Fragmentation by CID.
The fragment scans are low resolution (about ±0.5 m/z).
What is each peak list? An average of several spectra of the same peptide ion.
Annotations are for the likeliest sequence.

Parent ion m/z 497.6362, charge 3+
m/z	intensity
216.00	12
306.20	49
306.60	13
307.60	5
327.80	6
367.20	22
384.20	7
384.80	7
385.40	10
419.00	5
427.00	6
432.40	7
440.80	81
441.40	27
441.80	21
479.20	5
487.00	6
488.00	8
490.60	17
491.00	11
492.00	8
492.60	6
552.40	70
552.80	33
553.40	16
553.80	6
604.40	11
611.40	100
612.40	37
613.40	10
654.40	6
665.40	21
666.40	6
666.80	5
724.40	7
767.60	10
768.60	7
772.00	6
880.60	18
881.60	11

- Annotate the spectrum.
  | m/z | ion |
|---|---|
| 385.40 | y3 |
| 611.40 | y5 |
| 306.20 | y5^2 |
| 724.40 | y6 |
| 216.00 | b2 |
| 654.40 | b6 |
| 327.80 | b6^2 |
| 767.60 | b7 |
| 384.20 | b7^2 |
| 880.60 | b8 |
| 440.80 | b8^2 |
| 367.20 | y3-18 |
| 612.40 | y5 isotope |
| 881.60 | b8 isotope |

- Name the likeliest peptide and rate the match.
  SKPEIVLLPEPIR
Est. probability: 99%